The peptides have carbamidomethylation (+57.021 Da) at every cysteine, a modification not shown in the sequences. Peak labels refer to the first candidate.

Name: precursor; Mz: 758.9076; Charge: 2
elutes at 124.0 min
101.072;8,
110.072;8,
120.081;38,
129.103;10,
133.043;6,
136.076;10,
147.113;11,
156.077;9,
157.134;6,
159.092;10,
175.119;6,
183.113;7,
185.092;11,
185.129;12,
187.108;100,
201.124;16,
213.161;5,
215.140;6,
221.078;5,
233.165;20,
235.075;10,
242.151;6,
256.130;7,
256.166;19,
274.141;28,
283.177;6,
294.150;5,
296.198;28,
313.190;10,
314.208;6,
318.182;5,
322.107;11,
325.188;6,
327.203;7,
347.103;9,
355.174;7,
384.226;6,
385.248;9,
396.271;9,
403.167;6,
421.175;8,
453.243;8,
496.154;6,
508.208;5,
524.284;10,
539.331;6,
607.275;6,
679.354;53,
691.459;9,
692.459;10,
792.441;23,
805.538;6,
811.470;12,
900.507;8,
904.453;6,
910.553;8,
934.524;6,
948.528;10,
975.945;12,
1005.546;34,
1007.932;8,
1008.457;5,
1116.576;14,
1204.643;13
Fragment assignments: immonium Q 101.072; a2 157.134; b2 185.129; y2 187.108; y3-H2O 256.130; b3 256.166; y3 274.141; int ALQ 313.190; int SM(ox)S 322.107; int AGVV 327.203; int AALQ 384.226; int VVVS 385.248; y4-H2O 403.167; y4 421.175; y5 508.208; y6 607.275; b9 811.470
Best hit: IAALQSAGVVVSM(ox)SPA
Conf.: very high
Alternative assignments: n/a
Modifications: oxidation on M13 | Share of listed intensity explained: 33% | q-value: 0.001 | Neutral mass: 1515.801 Da | Stretches of unproven order: I1-A2, L4-V9, P15-A16

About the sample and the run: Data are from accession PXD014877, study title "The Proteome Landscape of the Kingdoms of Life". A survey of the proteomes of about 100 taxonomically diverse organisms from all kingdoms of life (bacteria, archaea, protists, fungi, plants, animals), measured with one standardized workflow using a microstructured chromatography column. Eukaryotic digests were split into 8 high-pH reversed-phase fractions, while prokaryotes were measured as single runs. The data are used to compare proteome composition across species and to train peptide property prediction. Sample conditions: organism: Gallus gallus; fraction: high-pH fraction 7. Digest: trypsin. Mass spectrometer Q Exactive, fragmentation HCD.